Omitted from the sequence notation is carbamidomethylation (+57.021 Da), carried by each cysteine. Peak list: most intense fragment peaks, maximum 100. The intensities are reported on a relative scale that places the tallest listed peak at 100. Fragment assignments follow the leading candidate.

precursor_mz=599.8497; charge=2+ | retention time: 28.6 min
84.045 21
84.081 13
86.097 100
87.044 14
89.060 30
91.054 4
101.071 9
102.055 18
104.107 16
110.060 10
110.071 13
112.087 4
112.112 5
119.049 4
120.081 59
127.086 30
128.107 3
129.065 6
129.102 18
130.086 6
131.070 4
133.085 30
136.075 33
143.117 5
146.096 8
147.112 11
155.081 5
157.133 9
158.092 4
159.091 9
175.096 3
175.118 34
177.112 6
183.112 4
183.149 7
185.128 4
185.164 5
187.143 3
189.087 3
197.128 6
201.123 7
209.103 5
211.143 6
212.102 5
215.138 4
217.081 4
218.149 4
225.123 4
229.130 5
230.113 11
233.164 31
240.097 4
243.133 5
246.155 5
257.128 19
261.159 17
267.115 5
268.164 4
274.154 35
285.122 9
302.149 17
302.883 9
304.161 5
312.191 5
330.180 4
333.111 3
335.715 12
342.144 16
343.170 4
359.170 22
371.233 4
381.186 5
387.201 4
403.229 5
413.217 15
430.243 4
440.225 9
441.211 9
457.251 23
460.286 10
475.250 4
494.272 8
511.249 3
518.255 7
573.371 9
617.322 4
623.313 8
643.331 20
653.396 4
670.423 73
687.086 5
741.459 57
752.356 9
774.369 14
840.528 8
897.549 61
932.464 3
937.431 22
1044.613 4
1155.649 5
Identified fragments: y1 +R at 175.118, y2 +A at 246.155, y4 +TI at 460.286, y5 +L at 573.371, y6 +P at 670.423, y6 2+ at 335.715, y7 +A at 741.459, y7 2+ at 371.233, y8 +V at 840.528, y9 +G at 897.549, y10 +F at 1044.613, b1 +[Delta:H(2)C(2)]-Q at 155.081, b2 +F at 302.149, b3 +G at 359.170, y1-NH3 at 158.092, y2-NH3 at 229.130, y6-NH3 at 653.396, b2-NH3 at 285.122, b3-NH3 at 342.144, b4-H2O at 440.225, b4-NH3 at 441.211, a1 at 127.086, a2 at 274.154, int(IA-CO) at 157.133, int(PL-CO) at 183.149, int(IA) at 185.128, int(LT-CO) at 187.143, int(LT-H2O) at 197.128, int(PL) at 211.143, int(LT) at 215.138, int(VAP) at 268.164, int(PLT) at 312.191, immonium Q-NH3 at 84.045, immonium L/I at 86.097, immonium Q at 101.071, immonium R-NH3 at 112.087, immonium F at 120.081
Proposed peptide: [Delta:H(2)C(2)]-QFGVAPLTIAR (80%); else none of these (20%)

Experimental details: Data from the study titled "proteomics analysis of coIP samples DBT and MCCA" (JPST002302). The sample analysed here came from Mus musculus. The sample: genotype: wild type; treatment: anti-MCCA antibody pull-down. Proteins were subjected to digestion with trypsin. Peptides were fragmented with HCD and the spectra were recorded on Q Exactive.